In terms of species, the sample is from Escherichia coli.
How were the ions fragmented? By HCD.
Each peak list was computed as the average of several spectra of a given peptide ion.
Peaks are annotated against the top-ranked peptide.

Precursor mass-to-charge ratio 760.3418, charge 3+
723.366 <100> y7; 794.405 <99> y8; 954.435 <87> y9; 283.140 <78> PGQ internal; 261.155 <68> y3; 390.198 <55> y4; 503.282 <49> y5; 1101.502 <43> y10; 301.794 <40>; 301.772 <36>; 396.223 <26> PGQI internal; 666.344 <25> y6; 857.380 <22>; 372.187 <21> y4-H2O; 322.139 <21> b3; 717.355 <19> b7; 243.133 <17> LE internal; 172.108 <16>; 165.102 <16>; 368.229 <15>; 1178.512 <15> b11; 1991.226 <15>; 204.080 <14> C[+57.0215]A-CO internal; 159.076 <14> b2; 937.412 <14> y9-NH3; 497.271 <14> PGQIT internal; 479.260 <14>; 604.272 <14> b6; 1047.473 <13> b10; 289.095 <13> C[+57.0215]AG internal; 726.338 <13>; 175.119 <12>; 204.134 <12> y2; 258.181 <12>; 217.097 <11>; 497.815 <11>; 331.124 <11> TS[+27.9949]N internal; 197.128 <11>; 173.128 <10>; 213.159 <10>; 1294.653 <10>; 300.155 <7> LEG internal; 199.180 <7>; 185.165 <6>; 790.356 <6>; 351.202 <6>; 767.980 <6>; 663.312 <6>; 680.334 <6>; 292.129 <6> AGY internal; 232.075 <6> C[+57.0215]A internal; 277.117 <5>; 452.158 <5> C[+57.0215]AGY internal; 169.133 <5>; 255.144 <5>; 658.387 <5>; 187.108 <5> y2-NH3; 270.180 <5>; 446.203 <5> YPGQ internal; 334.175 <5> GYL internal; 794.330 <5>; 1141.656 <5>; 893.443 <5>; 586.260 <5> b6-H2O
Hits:
1) SAYPGQITS[+27.9949]NMFC[+57.0215]AGYLEGGK (75%)
2) SAYPGQIT[+27.9949]SNMFC[+57.0215]AGYLEGGK (25%)
The peaks do not settle the modification site.